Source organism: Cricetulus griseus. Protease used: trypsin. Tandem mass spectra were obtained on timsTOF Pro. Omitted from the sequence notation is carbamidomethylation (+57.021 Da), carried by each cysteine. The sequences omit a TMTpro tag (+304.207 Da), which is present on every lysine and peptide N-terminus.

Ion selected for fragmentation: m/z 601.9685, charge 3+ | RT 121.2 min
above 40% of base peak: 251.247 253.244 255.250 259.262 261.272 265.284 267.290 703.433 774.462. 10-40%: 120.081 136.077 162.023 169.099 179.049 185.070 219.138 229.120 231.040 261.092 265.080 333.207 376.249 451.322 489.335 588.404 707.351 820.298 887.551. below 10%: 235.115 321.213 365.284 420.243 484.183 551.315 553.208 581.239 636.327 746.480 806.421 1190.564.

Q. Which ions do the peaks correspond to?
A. y_1 (179.049), y_7 (820.298), b_1 (376.249), b_2 (489.335), b_3 (588.404), b_4 (703.433), b_5 (774.462), b_6 (887.551), internal-PPCE (484.183), internal-PPPCE (581.239)

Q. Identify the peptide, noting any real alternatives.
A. AIVDALPPPCESAC
Conf.: 99%

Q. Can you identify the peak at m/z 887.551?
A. The identity of the m/z 887.551 peak is b_6: the first 6 residues (AIVDAL), charge 1+.

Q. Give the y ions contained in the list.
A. y1 and y7.